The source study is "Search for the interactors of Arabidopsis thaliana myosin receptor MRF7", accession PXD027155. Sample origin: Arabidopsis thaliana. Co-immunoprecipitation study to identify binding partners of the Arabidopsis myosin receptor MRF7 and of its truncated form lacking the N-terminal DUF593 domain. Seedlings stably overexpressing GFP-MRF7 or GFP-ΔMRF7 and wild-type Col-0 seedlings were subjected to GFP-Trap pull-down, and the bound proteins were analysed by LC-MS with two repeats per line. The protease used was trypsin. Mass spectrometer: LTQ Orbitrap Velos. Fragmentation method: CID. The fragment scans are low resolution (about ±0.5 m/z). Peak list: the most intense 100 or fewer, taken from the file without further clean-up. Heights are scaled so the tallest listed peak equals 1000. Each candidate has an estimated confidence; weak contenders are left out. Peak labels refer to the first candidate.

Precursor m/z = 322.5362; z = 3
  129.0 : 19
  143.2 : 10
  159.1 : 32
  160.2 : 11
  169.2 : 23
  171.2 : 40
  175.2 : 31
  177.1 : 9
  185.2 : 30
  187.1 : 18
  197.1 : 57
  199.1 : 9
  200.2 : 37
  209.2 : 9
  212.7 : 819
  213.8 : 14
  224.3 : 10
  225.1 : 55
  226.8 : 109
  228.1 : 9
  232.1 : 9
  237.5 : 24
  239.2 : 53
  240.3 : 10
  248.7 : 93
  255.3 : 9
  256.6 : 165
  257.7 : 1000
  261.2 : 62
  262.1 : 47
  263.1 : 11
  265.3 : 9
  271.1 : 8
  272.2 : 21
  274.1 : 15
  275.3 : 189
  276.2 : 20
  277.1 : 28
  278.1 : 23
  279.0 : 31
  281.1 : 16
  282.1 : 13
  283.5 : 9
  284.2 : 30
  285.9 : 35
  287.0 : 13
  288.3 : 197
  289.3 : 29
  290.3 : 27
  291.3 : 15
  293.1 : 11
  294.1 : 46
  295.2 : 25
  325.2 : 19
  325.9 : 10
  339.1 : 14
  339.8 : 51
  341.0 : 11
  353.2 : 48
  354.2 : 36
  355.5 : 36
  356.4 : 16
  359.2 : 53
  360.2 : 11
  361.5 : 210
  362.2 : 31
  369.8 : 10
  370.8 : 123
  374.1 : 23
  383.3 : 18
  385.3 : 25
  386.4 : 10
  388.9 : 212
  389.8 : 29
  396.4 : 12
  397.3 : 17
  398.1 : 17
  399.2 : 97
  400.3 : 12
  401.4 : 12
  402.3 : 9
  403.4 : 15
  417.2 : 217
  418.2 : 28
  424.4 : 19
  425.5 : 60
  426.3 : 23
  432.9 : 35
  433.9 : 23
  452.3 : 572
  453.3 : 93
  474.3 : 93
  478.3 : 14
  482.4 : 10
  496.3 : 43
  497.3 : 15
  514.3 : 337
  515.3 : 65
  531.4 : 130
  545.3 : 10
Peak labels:
175.2  y_1+
288.3  y_2+
417.2  y_3+
514.3  y_4+
257.7  y_4++
452.3  b_4+
226.8  b_4++
275.3  b_5++
399.2  y_3-H2O+
248.7  y_4-H2O++
531.4  b_5-H2O+
400.3  y_3-H2O+ isotope
418.2  y_3+ isotope
453.3  b_4+ isotope
515.3  y_4+ isotope
Suggested sequence: VRPVPEIR
Estimated confidence: 99%
Close rivals: none
Modified residues: none; Precursor mass error: +5.1 ppm; Bonds covered: 4 of 7; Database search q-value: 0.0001; Residues the ladder does not order: V1-V4